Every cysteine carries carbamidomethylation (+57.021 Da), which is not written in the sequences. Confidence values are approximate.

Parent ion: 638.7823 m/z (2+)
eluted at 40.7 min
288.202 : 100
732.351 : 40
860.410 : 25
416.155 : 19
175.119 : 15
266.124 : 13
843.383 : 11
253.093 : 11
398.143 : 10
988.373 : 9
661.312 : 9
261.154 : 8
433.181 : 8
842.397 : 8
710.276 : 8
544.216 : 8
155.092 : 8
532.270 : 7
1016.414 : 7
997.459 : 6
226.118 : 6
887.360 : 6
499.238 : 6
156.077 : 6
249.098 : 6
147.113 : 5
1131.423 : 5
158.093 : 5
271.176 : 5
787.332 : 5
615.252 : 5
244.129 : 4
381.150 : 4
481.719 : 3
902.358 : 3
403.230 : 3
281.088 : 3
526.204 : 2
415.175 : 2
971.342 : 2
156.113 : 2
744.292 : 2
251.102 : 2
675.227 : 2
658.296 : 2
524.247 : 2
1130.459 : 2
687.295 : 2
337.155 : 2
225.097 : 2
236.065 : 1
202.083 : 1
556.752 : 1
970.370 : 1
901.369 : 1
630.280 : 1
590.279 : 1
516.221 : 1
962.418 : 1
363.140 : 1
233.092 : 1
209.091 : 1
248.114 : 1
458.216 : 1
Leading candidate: YDHQAEEDLR selected as M+1 0.90; else NDWRDAEENK 0.05
Another sequence also explains some of the peaks.
Modifications: none
Elemental formula: C53H78N16O21
Calculated mass: 1274.5527 Da
Explained intensity: 73%
Bond coverage: 9 of 9
Observed mass: 1275.550 Da (M+1 peak)
Explained peaks (best match):
y(2): 288.202
y(6): 732.351
y(7): 860.410
b(3): 416.155
y(1): 175.119
int HQ: 266.124
y(7)-NH3: 843.383
int DH: 253.093
b(3)-H2O: 398.143
b(8): 988.373
y(5): 661.312
y(7)-H2O: 842.397
b(4): 544.216
y(4): 532.270
y(8): 997.459
y(8)(2+): 499.238
y(1)-NH3: 158.093
y(2)-NH3: 271.176
b(5): 615.252
int DHQ: 381.150
y(3): 403.230
b(4)-H2O: 526.204
b(8)-NH3: 971.342
b(6): 744.292
a(2): 251.102
int DH-CO: 225.097
y(9)(2+): 556.752
a(4): 516.221

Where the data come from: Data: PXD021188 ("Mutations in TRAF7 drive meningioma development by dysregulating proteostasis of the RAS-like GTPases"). Sample: Homo sapiens. Recorded for this sample: material: primary meningeal cells; extract: tryptic digest, total proteome. The protein sample was treated with trypsin for digestion. Acquired on Q Exactive HF.